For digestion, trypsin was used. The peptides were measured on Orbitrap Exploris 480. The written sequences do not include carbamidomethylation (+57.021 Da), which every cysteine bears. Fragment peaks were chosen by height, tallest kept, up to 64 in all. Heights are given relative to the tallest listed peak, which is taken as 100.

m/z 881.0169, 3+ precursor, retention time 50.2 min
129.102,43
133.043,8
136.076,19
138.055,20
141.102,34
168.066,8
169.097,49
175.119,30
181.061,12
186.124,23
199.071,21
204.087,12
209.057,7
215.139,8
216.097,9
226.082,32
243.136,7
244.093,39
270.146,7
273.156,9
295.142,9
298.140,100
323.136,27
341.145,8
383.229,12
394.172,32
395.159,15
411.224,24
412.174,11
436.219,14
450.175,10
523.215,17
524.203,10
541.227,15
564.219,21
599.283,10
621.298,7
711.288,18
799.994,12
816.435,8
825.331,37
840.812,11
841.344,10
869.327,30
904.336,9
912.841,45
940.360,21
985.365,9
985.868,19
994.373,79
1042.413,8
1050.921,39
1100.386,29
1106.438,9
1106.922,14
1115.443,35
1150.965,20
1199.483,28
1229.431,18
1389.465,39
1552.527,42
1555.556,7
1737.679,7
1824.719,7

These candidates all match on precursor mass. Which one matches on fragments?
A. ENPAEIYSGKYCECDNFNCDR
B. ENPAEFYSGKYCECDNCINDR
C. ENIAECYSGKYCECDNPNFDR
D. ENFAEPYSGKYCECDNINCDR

A: ENPAEIYSGKYCECDNFNCDR.

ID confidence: 99%
Identified fragments: 133.043 -> immonium C(cam) | 136.076 -> immonium Y | 141.102 -> PA-CO internal | 169.097 -> PA internal | 175.119 -> y1 | 186.124 -> GK internal | 215.139 -> EI-CO internal | 216.097 -> a2 | 226.082 -> b2-H2O | 243.136 -> EI internal | 244.093 -> b2 | 273.156 -> SGK internal | 298.140 -> PAE internal | 323.136 -> b3-H2O | 341.145 -> b3 | 394.172 -> b4-H2O | 395.159 -> b4-NH3 | 411.224 -> PAEI internal | 436.219 -> YSGK internal | 450.175 -> y3 | 523.215 -> b5-H2O | 524.203 -> b5-NH3 | 541.227 -> b5 | 564.219 -> y4 | 711.288 -> y5 | 799.994 -> y19+++ | 825.331 -> y6 | 840.812 -> y12++ | 869.327 -> y13++ | 904.336 -> y14-NH3++ | 912.841 -> y14++ | 940.360 -> y7 | 985.365 -> y15-H2O++ | 985.868 -> y15-NH3++ | 994.373 -> y15++ | 1050.921 -> y16++ | 1100.386 -> y8 | 1106.438 -> y17-H2O++ | 1106.922 -> y17-NH3++ | 1115.443 -> y17++ | 1150.965 -> y18++ | 1199.483 -> y19++ | 1229.431 -> y9 | 1389.465 -> y10 | 1552.527 -> y11